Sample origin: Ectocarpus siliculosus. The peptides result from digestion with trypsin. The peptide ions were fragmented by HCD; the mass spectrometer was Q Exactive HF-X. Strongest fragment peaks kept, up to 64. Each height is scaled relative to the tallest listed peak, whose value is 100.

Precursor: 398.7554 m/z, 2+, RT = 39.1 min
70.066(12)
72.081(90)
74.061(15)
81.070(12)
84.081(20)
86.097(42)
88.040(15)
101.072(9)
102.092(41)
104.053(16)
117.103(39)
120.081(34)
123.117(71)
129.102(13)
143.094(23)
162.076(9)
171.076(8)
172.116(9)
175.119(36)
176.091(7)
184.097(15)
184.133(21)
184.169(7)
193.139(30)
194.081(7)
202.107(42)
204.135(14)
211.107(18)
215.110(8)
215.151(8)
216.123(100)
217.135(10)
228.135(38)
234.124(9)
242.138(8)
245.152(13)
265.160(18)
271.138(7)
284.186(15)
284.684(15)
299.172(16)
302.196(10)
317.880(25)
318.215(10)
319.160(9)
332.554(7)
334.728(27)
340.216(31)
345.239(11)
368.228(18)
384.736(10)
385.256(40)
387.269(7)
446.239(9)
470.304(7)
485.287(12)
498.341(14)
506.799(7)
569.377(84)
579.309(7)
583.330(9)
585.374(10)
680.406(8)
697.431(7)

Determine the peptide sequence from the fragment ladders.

A neutral mass of 795.496 Da follows from the precursor at m/z 398.7554 with charge 2+.

Start at 19.018 (water plus a proton) and follow the y series from the C-terminus:
y1 175.119: +156.101 = R
y3 385.256: +210.137 = a gap consistent with L/I + P
y4 498.341: +113.085 = L/I
y5 569.377: +71.036 = A
y6 697.431: +128.054 = Q
Last y ion to whole peptide (MH+): 99.07 = V

With a proton (1.007) as the starting point, the b ladder from the N-terminus reads:
b2 228.135: +227.128 = a gap consistent with A + R, or L/I + N, or Q + V
b3 299.172: +71.037 = A

Sequence with mass gaps: VQAL[210.137 Da]R. Any L could be I.

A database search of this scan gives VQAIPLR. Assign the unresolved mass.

210.137 Da is PL, whose residues add up to 210.137.
Total: 795.497 Da calculated, 795.496 Da from the precursor.

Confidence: 99%
Ion assignments:
y1 175.119
y3 385.256
y4 498.341
y5 569.377
y6 697.431
b2 228.135
b3 299.172
y3-NH3 368.228
y6-NH3 680.406
b2-NH3 211.107
imm. P 70.066
imm. V 72.081
imm. L/I 86.097
imm. Q 101.072